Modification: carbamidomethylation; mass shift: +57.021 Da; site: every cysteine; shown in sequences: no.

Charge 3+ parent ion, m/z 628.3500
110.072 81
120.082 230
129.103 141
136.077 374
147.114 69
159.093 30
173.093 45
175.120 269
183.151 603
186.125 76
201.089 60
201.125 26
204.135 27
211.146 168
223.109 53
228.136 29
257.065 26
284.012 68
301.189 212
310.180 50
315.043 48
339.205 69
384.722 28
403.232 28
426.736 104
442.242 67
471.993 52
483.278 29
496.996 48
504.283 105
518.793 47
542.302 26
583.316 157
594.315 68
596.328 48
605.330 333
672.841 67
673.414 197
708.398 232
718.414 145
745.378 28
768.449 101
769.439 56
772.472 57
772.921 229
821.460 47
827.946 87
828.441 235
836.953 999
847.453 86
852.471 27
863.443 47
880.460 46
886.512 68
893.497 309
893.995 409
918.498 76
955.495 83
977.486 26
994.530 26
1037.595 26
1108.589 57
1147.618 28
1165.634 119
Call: PIQEIRDLAEITTLDR
ID confidence: confident
Theoretical neutral mass: 1882.0160 Da; Share of listed intensity explained: 64%; Bonds covered: 12 of 15; Protein match: Endoplasmic reticulum resident protein 44 (ERP44, Q9BS26); Location: 143-158; Species: Homo sapiens; Residues whose order the peaks leave open: I5-D7, L14-D15
Peak identities:
110.072 81 ?
120.082 230 ?
129.103 141 ?
136.077 374 ?
147.114 69 ?
159.093 30 ?
173.093 45 int. AE-28
175.120 269 y1
183.151 603 a2
186.125 76 ?
201.089 60 int. AE
201.125 26 ?
204.135 27 ?
211.146 168 b2
223.109 53 ?
228.136 29 ?
257.065 26 ?
284.012 68 ?
301.189 212 ?
310.180 50 ?
315.043 48 ?
339.205 69 b3
384.722 28 ?
403.232 28 y3
426.736 104 b7(2+)
442.242 67 ?
471.993 52 ?
483.278 29 b8(2+)
496.996 48 ?
504.283 105 y4
518.793 47 b9(2+)
542.302 26 ?
583.316 157 b10(2+)
594.315 68 ?
596.328 48 ?
605.330 333 y5
672.841 67 ?
673.414 197 ?
708.398 232 y12(2+)
718.414 145 y6
745.378 28 ?
768.449 101 ?
769.439 56 ?
772.472 57 ?
772.921 229 y13(2+)
821.460 47 ?
827.946 87 y14-18(2+)
828.441 235 y14-17(2+)
836.953 999 y14(2+)
847.453 86 y7
852.471 27 b7
863.443 47 ?
880.460 46 ?
886.512 68 ?
893.497 309 y15(2+)
893.995 409 y15(2+) iso1
918.498 76 y8
955.495 83 ?
977.486 26 ?
994.530 26 ?
1037.595 26 ?
1108.589 57 ?
1147.618 28 b10-18
1165.634 119 b10

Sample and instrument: Organism of origin: Homo sapiens. Peptides were fragmented with HCD.